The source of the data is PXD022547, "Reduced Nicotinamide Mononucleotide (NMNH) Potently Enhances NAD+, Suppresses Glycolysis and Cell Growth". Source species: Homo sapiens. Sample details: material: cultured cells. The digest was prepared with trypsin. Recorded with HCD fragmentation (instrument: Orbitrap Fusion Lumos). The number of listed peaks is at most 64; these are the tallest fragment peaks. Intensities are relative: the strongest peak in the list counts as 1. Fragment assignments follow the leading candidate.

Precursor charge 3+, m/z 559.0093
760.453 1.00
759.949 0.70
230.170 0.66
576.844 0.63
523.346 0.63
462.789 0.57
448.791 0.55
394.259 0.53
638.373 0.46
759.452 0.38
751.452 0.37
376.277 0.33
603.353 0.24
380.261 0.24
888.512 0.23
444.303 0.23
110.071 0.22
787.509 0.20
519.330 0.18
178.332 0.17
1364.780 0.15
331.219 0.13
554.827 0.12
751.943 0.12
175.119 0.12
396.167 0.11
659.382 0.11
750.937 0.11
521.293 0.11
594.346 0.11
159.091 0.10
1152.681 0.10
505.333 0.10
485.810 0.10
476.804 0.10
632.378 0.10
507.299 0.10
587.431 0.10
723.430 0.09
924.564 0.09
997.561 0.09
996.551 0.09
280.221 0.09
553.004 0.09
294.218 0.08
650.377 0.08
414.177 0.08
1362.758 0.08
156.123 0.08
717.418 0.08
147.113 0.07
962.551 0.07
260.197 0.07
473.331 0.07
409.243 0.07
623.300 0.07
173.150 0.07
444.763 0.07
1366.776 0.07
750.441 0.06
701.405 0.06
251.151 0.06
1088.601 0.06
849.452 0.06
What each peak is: imm(H) at 110.071; tag ion at 230.170; int. HL at 251.151; b1 2+ at 294.218; y1 at 376.277; b3 2+ at 394.259; y5 2+ at 444.763; b4 2+ at 462.789; y2-H2O at 505.333; b5 2+ at 519.330; y2 at 523.346; precursor-H2O 3+ at 553.004; b6 2+ at 576.844; b1 at 587.431; y3 at 638.373; b7 2+ at 650.377; y4 at 751.452; b3 at 787.509; y5 at 888.512; b4 at 924.564; y7 at 1088.601; b6 at 1152.681
Candidate sequences:
#1 (+229.16)-K(+229.16)AEHLDFK(+229.16) (confidence 99%)
Elemental formula: C69[13C]12H130N15[15N]3O19
Mass error: -0.7 ppm
Matched intensity: 47%
Bonds covered: 6 of 7
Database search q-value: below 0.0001
Order not shown by the fragments: A2-E3